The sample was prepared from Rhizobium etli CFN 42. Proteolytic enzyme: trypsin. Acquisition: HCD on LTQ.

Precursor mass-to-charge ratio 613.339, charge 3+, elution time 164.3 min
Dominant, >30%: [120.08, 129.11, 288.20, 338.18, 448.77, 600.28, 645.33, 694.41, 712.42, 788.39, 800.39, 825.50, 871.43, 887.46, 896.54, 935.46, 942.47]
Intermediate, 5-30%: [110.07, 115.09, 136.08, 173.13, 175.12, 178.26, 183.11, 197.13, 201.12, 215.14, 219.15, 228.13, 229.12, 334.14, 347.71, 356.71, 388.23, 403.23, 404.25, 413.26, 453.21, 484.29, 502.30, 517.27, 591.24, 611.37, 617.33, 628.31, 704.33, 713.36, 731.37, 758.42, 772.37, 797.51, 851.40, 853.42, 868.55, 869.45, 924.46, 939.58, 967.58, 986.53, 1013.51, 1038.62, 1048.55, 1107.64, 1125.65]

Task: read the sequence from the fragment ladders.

Precursor neutral mass is 1836.995 Da (m/z 613.339, charge state 3+).

The y-ion series, read from the C-terminus, with a start of 19.018 (water plus a proton):
y1 175.12: +156.10 = R
y2 338.18: +163.06 = Y
y3 453.21: +115.03 = D
y4 600.28: +147.07 = F
y5 713.36: +113.08 = L/I
y6 800.39: +87.03 = S
y7 871.43: +71.04 = A
y8 942.47: +71.04 = A
y9 1013.51: +71.04 = A
The whole peptide (MH+) lies 824.49 above the last y ion, matching a gap of unknown composition

b ladder, starting at 1.007 for a proton, read from the N-terminus:
b? 611.37: +610.36 = a gap of unknown composition
b? 712.42: +101.05 = T
b? 825.50: +113.08 = L/I
b? 896.54: +71.04 = A
b? 967.58: +71.04 = A
b? 1038.62: +71.04 = A
b? 1125.65: +87.03 = S

Reading, N- to C-terminus: [610.36]TLAAASLFDYR (unresolved stretches are given as masses). L = Leu or Ile.

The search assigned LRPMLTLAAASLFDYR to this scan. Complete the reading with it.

LRPML weighs 610.362, for the gap of 610.36.
Total: 1836.992 Da calculated, 1836.995 Da from the precursor.

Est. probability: 0.99
Fragment matches: Imm-F = 120.08, Imm-Y = 136.08, int. SL-CO = 173.13, y1 = 175.12, int. SL-H2O = 183.11, int. LT-H2O = 197.13, int. SL = 201.12, int. LT = 215.14, y2 = 338.18, b6-H2O++ = 347.71, b6++ = 356.71, b7-H2O++ = 404.25, b7++ = 413.26, b8++ = 448.77, y3 = 453.21, b9++ = 484.29, y4 = 600.28, b5 = 611.37, b6-H2O = 694.41, b6 = 712.42, y5 = 713.36, a7 = 797.51, y6 = 800.39, b7 = 825.50, y7-H2O = 853.42, a8 = 868.55, y7 = 871.43, b8 = 896.54, y8-H2O = 924.46, a9 = 939.58, y8 = 942.47, b9 = 967.58, y9 = 1013.51, b10 = 1038.62, b11-H2O = 1107.64, b11 = 1125.65
Further peaks fit a co-eluting peptide: GAVFADAGTLFGNDVDLR/3 at m/z 613.31, with b3 = 228.13, y2 = 288.20, y3 = 403.23, y4 = 502.30, y5 = 617.33, y6 = 731.37, y7 = 788.39, y8 = 935.46, y9 = 1048.55